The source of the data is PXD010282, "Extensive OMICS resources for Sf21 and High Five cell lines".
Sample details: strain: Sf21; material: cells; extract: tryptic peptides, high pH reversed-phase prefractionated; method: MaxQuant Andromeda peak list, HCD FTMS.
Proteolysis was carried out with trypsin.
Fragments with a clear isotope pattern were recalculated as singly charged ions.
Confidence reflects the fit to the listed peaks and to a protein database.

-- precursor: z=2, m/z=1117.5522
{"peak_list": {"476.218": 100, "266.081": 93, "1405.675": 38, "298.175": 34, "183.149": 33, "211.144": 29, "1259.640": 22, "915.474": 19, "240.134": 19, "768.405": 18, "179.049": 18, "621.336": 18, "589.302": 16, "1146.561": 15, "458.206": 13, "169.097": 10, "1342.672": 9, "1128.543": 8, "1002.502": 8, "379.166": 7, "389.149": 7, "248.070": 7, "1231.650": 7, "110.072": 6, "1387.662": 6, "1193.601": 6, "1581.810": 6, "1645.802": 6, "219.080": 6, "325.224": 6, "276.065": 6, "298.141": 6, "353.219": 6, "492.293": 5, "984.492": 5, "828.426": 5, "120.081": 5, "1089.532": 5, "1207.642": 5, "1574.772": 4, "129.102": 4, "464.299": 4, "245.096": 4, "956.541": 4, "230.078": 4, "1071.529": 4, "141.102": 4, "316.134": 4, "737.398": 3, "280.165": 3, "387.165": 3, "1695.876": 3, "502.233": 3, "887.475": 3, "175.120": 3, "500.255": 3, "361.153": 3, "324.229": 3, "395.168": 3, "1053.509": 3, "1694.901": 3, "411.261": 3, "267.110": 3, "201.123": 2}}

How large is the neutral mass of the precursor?
That works out to 2233.090 Da: (m/z − 1.00728) × 2.

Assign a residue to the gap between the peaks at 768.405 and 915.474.
They sit 147.069 apart, and that matches phenylalanine (F) (residue mass 147.068).

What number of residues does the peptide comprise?
Its length is 20 residues.

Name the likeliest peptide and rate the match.
* LLQHEFFSSGIM(+15.99)PAALPLSC(+57.02): 99%

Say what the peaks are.
110.072 [immonium H]; 120.081 [immonium F]; 141.102 [internal PA-CO]; 169.097 [internal PA]; 179.049 [y1]; 183.149 [internal LP-CO]; 201.123 [internal LS]; 211.144 [internal LP]; 240.134 [internal PAA]; 245.096 [internal M(+15.99)P]; 248.070 [y2-H2O]; 266.081 [y2]; 267.110 [internal HE]; 280.165 [internal PLS-H2O]; 298.175 [internal PLS]; 316.134 [internal M(+15.99)PA]; 324.229 [internal LPL]; 353.219 [internal PAAL]; 361.153 [y3-H2O]; 379.166 [y3]; 395.168 [internal QHE]; 411.261 [internal LPLS]; 458.206 [y4-H2O]; 464.299 [a4]; 476.218 [y4]; 492.293 [b4]; 589.302 [y5]; 621.336 [b5]; 768.405 [b6]; 828.426 [y8]; 887.475 [a7]; 915.474 [b7]; 984.492 [b8-H2O]; 1002.502 [b8]; 1071.529 [b9-H2O]; 1089.532 [b9]; 1128.543 [b10-H2O]; 1146.561 [b10]; 1231.650 [a11]; 1259.640 [b11]; 1342.672 [b12-CH4SO]; 1574.772 [b14]; 1581.810 [b15-CH4SO]; 1645.802 [b15]; 1694.901 [b16-CH4SO]

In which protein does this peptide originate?
polo kinase (SFRICE_015382, A0A2H1VSK7, Spodoptera frugiperda), residues 314 to 333 (shared; other genes: 1).

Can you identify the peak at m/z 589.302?
The peak at m/z 589.302 belongs to y5, i.e. the last 5 residues (LPLSC), charge 1+.

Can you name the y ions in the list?
y1, y2, y3, y4, y5 and y8.

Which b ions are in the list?
b4, b5, b6, b7, b8, b9, b10, b11, b14 and b15.